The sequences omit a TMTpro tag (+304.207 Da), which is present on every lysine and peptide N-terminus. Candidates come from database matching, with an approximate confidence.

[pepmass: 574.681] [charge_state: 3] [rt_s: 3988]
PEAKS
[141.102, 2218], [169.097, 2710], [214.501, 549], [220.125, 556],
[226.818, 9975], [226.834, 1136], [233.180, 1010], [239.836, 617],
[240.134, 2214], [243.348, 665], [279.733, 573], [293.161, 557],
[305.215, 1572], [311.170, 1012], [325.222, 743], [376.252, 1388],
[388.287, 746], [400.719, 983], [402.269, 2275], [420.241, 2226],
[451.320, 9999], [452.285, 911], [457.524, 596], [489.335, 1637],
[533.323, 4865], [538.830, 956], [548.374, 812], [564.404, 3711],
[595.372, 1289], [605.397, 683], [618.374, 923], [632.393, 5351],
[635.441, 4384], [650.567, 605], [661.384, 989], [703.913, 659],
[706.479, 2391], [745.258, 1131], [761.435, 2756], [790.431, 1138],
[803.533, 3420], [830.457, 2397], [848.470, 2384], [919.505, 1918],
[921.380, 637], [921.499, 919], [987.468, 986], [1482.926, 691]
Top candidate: DLVESAPAALK (99%)
Chemical formula: C65[13C]14H134N14[15N]4O23; Matched intensity: 62%; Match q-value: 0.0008; Measured neutral mass: 1721.021 Da
Explained peaks: y1 (451.320), y2 (564.404), y3 (635.441), y4 (706.479), y5 (803.533), y5++ (402.269), b1 (420.241), b2 (533.323), b3 (632.393), b4 (761.435), b5 (848.470), b6 (919.505), b5-H2O (830.457), int. AP-CO (141.102), int. AP (169.097), int. APA (240.134), int. APAA (311.170), tag ion (305.215)

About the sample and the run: Digested with trypsin. Analysis was carried out on Orbitrap Fusion Lumos.